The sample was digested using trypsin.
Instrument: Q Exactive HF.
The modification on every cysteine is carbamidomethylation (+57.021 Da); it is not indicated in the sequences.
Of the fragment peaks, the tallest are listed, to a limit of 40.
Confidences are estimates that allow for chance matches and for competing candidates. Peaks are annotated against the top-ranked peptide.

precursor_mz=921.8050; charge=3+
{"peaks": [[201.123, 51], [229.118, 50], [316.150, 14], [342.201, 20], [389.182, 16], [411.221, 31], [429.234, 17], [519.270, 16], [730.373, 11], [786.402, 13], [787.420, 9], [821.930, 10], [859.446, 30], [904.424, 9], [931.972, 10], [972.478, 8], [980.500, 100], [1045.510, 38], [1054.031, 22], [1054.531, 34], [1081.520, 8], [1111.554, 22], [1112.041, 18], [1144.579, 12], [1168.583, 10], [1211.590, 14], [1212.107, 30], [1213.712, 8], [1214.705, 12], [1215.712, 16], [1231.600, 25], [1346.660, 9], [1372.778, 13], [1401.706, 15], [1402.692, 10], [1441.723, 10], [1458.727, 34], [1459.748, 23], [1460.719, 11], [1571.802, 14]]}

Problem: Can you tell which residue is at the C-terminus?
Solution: R = arginine.

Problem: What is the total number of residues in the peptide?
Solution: The peptide has 26 residues.

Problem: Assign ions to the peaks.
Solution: [(519.270, "y4"), (859.446, "y7 +PKD"), (1045.510, "y9 +GE"), (1144.579, "y10 +V"), (1231.600, "y11 +S"), (1401.706, "y13 +GL"), (1458.727, "y14 +G"), (1571.802, "y15 +I"), (786.402, "y15(2+)"), (821.930, "y16(2+) +A"), (931.972, "y18(2+) +GY"), (980.500, "y19(2+) +P"), (1054.031, "y20(2+) +F"), (1111.554, "y21(2+) +D"), (1211.590, "y23(2+) +SL"), (229.118, "b2 +DL"), (342.201, "b3 +I"), (429.234, "b4 +S"), (1441.723, "y14-NH3"), (411.221, "b4-H2O"), (201.123, "a2"), (316.150, "internal SLD"), (389.182, "internal PGYA"), (1054.531, "y20(2+) M+1")]

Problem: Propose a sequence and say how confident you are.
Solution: DLISLDFPGYAIGGLSVGEPKDVMNR, high

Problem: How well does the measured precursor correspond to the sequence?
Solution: A theoretical m/z of 921.8056 puts the error at -0.6 ppm.